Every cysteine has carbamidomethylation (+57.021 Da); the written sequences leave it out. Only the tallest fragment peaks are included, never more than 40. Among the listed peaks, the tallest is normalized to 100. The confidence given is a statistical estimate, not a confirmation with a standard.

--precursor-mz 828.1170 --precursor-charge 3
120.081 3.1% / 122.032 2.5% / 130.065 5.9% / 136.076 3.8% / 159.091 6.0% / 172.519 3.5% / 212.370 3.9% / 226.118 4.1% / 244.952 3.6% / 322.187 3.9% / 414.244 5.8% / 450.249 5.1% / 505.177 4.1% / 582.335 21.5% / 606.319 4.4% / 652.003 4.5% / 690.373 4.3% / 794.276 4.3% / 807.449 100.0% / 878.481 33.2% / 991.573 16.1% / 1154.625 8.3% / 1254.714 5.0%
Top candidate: LAHQPAAPGLWSVYLAPQPAPAAR
Est. probability: 0.90
Runners-up: none
Theoretical neutral mass: 2481.3281 Da
Explained intensity: 83%
Organism: Trichoplusia ni
Precursor neutral mass: 2481.329 Da
Order not fixed by the main ion series: L1-H3, P5-V13, P17-Q18, P19-A20, P21-R24
Fragment ions:
ion	m/z
y4+	414.244
y6+	582.335
y8+	807.449
y9+	878.481
y10+	991.573
y11+	1154.625
b3+	322.187
b4+	450.249
b12-H2O++	606.319
int QP	226.118
immonium Y	136.076
immonium W	159.091

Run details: Organisms in this study: Spodoptera frugiperda and Trichoplusia ni. Recorded for this sample: strain: High Five; material: cells; extract: tryptic peptides, high pH reversed-phase prefractionated; method: MaxQuant Andromeda peak list, HCD FTMS. Protease: trypsin. Peaks come from MaxQuant's processed lists, in which most multiply charged fragments are given as 1+.